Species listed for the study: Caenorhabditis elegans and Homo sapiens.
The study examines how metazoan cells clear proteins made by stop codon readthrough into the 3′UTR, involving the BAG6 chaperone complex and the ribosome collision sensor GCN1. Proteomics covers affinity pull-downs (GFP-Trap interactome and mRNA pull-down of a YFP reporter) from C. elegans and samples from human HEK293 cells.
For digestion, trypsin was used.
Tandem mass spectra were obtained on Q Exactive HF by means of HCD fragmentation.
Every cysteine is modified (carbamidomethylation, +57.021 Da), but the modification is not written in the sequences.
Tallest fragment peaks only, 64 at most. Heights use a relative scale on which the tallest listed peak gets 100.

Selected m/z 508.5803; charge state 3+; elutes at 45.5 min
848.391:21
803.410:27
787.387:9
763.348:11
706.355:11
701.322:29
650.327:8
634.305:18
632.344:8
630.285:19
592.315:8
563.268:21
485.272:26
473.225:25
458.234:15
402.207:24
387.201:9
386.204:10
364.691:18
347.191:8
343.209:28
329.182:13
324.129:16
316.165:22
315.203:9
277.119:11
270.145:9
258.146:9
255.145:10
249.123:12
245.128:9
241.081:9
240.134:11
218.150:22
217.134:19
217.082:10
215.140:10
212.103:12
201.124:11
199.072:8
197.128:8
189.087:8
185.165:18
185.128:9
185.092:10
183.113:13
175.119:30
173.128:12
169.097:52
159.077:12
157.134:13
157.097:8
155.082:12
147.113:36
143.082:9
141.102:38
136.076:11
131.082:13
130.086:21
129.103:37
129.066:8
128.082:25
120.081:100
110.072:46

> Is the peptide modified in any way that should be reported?
No, none.

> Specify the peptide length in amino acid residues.
Residues: 13.

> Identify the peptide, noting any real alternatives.
KEQVFEEASEEAK (0.99)

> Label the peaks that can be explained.
y1 = 147.11, y2 = 218.15, y3 = 347.19, y5 = 563.27, y6 = 634.31, y7 = 763.35, b2 = 258.15, b3 = 386.20, b4 = 485.27, b5 = 632.34, y1-H2O = 129.10, y1-NH3 = 130.09, y2-NH3 = 201.12, y3-H2O = 329.18, b2-H2O = 240.13, b3-NH3^2 = 185.09, Imm-F = 120.08

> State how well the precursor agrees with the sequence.
The expected m/z is 508.5790, making the error +2.6 ppm.

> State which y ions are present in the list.
y1, y2, y3, y5, y6 and y7.